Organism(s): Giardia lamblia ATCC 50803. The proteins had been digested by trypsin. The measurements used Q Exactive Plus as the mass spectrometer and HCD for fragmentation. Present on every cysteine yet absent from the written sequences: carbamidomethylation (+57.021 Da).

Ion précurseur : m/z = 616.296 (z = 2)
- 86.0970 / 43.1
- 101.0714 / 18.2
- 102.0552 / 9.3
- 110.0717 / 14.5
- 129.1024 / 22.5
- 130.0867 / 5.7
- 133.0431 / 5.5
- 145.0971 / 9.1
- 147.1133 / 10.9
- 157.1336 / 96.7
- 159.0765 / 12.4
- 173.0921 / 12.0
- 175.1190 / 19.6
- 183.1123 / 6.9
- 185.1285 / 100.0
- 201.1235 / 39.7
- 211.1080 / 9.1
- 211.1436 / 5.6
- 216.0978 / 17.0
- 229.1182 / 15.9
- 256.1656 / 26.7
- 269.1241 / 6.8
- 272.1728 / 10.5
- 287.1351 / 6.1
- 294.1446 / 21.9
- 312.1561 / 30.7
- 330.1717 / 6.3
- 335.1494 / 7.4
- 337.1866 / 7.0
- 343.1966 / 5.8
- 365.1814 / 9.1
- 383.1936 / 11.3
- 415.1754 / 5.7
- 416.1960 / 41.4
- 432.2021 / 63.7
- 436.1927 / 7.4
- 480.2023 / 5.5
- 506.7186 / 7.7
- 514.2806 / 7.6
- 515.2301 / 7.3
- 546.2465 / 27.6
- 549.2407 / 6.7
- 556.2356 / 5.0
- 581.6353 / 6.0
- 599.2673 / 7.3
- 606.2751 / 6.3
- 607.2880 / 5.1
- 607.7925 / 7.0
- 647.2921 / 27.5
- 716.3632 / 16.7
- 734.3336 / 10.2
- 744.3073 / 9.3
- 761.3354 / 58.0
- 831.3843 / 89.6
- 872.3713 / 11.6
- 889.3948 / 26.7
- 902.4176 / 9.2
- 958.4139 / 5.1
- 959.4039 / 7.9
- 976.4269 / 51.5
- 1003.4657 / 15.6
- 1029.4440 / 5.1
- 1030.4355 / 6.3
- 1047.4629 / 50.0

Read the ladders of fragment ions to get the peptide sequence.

The precursor at m/z 616.296, charge 2+, has a neutral mass of 1230.577 Da.

Take water plus a proton (19.018) as the start and read the y series from the C-terminus:
y1 175.1190: +156.1012 = R
y2 335.1494: +160.0304 = C(+57.02)
y3 432.2021: +97.0527 = P
y4 546.2465: +114.0444 = N
y5 647.2921: +101.0456 = T
y6 761.3354: +114.0433 = N
y7 889.3948: +128.0594 = Q
y8 976.4269: +87.0321 = S
y9 1047.4629: +71.0360 = A
Step from the last y ion to MH+: 184.12 = a gap that may be A + L/I (this step gives no order)

Reading from the N-terminal end, the b series starts at a proton (1.007):
b2 185.1285: +184.1212 = a gap that may be A + L/I (this step gives no order)
b3 256.1656: +71.0371 = A
b4 343.1966: +87.0310 = S

The steps fix [gap 184.1212]ASQNTNPCR, where a mass stands for residues that they leave open.

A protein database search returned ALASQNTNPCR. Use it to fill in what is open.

AL accounts for the 184.1212 gap (calc. 184.121).
Whole peptide: calculated 1230.578 Da, measured 1230.577.

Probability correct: 0.99
Interpreted peaks: 175.1190 = y1 | 335.1494 = y2 | 432.2021 = y3 | 546.2465 = y4 | 647.2921 = y5 | 761.3354 = y6 | 889.3948 = y7 | 976.4269 = y8 | 1047.4629 = y9 | 185.1285 = b2 | 256.1656 = b3 | 343.1966 = b4 | 415.1754 = y3-NH3 | 744.3073 = y6-NH3 | 872.3713 = y7-NH3 | 436.1927 = y7-H2O++ | 958.4139 = y8-H2O | 959.4039 = y8-NH3 | 480.2023 = y8-NH3++ | 1029.4440 = y9-H2O | 1030.4355 = y9-NH3 | 515.2301 = y9-H2O++ | 157.1336 = a2 | 607.2880 = prec-H2O++ | 159.0765 = int. AS | 216.0978 = int. SQ | 269.1241 = int. ASQ-H2O | 287.1351 = int. ASQ | 86.0970 = L/I immonium | 101.0714 = Q immonium | 133.0431 = C(cam) immonium | 607.7925 = prec-H2O++ isotope